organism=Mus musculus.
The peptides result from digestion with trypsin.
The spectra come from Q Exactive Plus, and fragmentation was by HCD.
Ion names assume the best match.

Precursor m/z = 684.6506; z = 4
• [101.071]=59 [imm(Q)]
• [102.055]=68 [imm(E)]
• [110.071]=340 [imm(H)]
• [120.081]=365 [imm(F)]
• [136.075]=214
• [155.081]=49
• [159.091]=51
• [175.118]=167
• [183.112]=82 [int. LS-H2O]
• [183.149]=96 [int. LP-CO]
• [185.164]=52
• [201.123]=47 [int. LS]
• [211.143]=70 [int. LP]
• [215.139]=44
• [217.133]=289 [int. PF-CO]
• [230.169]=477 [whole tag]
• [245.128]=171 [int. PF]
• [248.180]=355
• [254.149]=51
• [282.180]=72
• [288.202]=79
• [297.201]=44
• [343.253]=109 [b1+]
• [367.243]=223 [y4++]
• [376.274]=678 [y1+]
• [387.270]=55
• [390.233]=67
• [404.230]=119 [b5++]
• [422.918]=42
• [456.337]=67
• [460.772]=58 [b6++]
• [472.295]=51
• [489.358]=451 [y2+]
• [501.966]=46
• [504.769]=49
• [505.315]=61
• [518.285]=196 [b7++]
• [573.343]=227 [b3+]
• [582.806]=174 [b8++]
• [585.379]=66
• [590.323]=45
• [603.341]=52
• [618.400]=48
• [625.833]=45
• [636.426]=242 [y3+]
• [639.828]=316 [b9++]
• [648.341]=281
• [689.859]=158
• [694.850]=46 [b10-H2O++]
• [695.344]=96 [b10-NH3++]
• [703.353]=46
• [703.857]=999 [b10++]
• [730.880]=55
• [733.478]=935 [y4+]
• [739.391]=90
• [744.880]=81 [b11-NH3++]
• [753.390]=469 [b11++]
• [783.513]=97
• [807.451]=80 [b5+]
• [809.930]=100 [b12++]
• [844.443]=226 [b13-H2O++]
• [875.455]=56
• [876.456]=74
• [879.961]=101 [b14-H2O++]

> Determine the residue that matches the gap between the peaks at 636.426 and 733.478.
Observed difference: 97.052. Matching residue: proline (P). Residue mass: 97.053.

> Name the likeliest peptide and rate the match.
(+229.16)-LTEPHLDENQVLSALLPFLK(+229.16)
Reliability: highly likely